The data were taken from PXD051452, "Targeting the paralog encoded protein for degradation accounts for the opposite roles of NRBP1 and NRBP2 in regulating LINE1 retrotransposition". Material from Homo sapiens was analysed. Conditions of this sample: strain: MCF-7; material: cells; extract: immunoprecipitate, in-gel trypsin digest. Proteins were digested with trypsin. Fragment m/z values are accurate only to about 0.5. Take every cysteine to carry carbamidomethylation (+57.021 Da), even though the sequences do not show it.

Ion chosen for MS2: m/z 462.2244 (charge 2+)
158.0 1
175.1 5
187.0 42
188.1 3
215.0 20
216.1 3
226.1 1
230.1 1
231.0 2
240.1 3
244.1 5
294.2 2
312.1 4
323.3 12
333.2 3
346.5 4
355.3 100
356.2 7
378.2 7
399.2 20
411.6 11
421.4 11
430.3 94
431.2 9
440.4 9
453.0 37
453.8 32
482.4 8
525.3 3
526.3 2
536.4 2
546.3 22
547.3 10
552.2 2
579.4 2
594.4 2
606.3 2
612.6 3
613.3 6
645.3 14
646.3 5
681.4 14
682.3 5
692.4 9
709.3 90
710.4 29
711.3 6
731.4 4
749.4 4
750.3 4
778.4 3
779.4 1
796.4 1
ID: TLYM[Oxidation]SHR (prob. 99%)
Modifications: oxidation on M4; Formula: C39H62N12O12S; Matched intensity: 58%; Backbone bonds with an ion: 6 of 6; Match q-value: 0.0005; Source protein: Extended synaptotagmin-1 (ESYT1, Q9BSJ8); Taxon: Homo sapiens; Stretches of unproven order: none
Annotation:
- y_1 +R, 175.1
- y_2 +H, 312.1
- y_3 +S, 399.2
- y_4 +M[Oxidation], 546.3
- y_5 +Y, 709.3
- y_5++, 355.3
- y_6++ +L, 411.6
- b_2 +TL, 215.0
- b_3 +Y, 378.2
- b_4 +M[Oxidation], 525.3
- b_6 +SH, 749.4
- b_6-H2O, 731.4
- a_2, 187.0
- prec-H2O++, 453.0
- y_4 isotope, 547.3
- y_5 isotope, 710.4